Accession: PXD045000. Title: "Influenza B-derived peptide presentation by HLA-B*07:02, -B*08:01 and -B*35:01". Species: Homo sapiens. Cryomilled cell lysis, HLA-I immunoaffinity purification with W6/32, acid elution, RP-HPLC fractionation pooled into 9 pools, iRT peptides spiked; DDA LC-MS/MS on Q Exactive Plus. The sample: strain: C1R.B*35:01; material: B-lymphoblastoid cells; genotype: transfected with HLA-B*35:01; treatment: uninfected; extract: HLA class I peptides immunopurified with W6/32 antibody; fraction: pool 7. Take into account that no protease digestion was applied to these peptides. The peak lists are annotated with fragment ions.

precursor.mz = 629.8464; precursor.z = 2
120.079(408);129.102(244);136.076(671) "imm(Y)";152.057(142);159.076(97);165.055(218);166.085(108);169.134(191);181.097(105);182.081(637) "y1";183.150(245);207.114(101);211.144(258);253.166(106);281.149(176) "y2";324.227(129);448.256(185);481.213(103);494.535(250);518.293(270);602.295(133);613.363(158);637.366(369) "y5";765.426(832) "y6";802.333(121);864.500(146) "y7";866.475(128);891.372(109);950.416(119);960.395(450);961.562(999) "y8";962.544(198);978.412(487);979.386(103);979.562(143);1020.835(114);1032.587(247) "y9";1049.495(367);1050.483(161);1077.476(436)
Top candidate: EPAPVQSLRVY [almost certain]
Modified residues: none
Elemental formula: C57H91N15O17
Cleavages seen: 7 of 10
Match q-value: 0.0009
Organism: Homo sapiens
Observed mass: 1257.678 Da
Order not fixed by the main ion series: E1-P2, S7-R9